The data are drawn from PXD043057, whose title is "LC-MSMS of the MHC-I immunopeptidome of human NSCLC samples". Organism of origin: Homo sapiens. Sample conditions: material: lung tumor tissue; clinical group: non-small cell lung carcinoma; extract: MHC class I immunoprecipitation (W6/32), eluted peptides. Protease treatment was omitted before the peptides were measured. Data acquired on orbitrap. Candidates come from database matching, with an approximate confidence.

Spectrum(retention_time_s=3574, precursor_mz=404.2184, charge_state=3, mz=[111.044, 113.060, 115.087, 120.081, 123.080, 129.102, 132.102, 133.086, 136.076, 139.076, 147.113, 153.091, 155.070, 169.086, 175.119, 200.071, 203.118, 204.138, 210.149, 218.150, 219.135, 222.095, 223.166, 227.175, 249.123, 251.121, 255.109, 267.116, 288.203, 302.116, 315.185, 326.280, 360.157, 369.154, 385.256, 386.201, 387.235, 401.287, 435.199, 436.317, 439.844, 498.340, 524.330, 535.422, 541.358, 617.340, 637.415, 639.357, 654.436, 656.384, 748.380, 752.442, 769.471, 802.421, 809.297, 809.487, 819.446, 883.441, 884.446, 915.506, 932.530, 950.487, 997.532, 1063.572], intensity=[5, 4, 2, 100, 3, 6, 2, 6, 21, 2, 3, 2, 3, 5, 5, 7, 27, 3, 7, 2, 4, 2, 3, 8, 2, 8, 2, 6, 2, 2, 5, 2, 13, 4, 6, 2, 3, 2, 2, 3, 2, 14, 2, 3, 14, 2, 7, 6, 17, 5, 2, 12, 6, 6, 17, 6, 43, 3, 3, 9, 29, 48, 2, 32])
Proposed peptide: FMYDRPLRL
Certainty: very high, 99%
Alternative assignments: -
Elemental formula: C56H87N15O13S
Calculated monoisotopic mass: 1209.6328 Da
Precursor mass error: +0.4 ppm
Cleavages seen: 8 of 8
Measured neutral mass: 1209.633 Da
Order not shown by the fragments: none
Matched peaks:
Imm-F: 120.08
y8: 1063.57
y7: 932.53
Imm-Y: 136.08
y5: 654.44
y4: 498.34
y6-NH3: 752.44
y7-NH3: 915.51
a2: 251.12
y5-NH3: 637.42
y6: 769.47
y1: 132.10
y2: 288.20
y3: 401.29
internal-YDR: 435.20